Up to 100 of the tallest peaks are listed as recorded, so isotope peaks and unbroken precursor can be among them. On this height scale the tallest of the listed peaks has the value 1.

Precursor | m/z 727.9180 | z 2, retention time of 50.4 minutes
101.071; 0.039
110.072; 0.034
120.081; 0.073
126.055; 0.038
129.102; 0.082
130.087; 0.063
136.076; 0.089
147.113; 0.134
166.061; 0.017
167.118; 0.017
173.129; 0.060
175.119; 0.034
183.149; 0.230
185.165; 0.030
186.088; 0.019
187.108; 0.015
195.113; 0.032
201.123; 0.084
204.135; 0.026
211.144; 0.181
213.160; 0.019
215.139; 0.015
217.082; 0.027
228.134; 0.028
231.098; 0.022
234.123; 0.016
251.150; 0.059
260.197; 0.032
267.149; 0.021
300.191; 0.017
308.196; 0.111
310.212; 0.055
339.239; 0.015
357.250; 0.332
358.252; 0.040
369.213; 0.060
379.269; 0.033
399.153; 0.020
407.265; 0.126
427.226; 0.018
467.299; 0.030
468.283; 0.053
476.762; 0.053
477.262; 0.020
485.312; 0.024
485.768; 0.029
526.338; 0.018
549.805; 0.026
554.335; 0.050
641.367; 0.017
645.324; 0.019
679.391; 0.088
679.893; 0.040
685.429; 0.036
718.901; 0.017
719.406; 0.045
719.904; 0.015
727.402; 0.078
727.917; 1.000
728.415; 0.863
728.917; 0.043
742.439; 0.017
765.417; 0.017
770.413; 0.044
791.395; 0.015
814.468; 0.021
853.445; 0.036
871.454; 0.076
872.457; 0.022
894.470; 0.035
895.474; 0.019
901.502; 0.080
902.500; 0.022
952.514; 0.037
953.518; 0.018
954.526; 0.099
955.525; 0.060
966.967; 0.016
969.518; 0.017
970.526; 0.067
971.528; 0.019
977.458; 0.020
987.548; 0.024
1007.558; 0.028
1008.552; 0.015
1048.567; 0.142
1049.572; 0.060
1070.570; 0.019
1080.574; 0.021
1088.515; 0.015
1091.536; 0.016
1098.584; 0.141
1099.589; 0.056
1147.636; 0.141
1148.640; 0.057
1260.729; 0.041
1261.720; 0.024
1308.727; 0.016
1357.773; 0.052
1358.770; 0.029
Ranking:
#1 PPIVFSETVQPIK - 95%
Backbone bonds with an ion: 12 of 12
Precursor neutral mass: 1453.821 Da
Stretches of unproven order: none
Annotation: 727.917 p++, 728.415 p++ iso1, 357.250 y3, 183.149 int(PI-CO), 211.144 int(PI), 1048.567 y9, 1147.636 y10, 1098.584 b10, 147.113 y1, 407.265 b4, 308.196 b3, 679.391 y12++, 201.123 int(TV), 129.102 y1-H2O, 901.502 y8, 871.454 b8, 120.081 imm(F), 970.526 b9, 130.087 y1-NH3, 173.129 int(TV-CO), 1049.572 y9 iso1, 1148.640 y10 iso1, 1099.589 b10 iso1, 310.212 int(PIV), 468.283 y4-NH3, 1357.773 y12, 554.335 b5, 719.406 p-NH3++, 770.413 b7, 728.917 p++ iso2, 1260.729 y11, 679.893 y12++ iso1, 358.252 y3 iso1, 101.071 imm(Q), 952.514 b9-H2O, 685.429 y6, 853.445 b8-H2O, 379.269 a4, 260.197 y2, 195.113 b2, 467.299 y4-H2O, 185.165 int(IV-CO), 1358.770 y12 iso1, 228.134 int(VQ), 217.082 int(SE), 485.312 y4, 902.500 y8 iso1, 231.098 int(ET), 872.457 b8 iso1, 1080.574 b10-H2O, 814.468 y7, 213.160 int(IV), 971.528 b9 iso1, 953.518 b9-H2O iso1, 526.338 a5, 641.367 b6, 167.118 a2, 1308.727 b12, 719.904 p-NH3++ iso1, 339.239 y3-H2O

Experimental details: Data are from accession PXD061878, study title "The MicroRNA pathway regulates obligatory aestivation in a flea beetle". organism=Psylliodes chrysocephalus. Whole bodies of four females pooled, urea/thiourea extraction, chloroform/methanol precipitation, trypsin digestion in RapiGest, C18 StageTip cleanup; nano-LC reversed phase on Q Exactive HF, data-dependent top-10 HCD, label-free quantification in MaxQuant. Recorded for this sample: material: whole body, adult females (pool of 4). The sample was digested using trypsin. Dissociation method: HCD.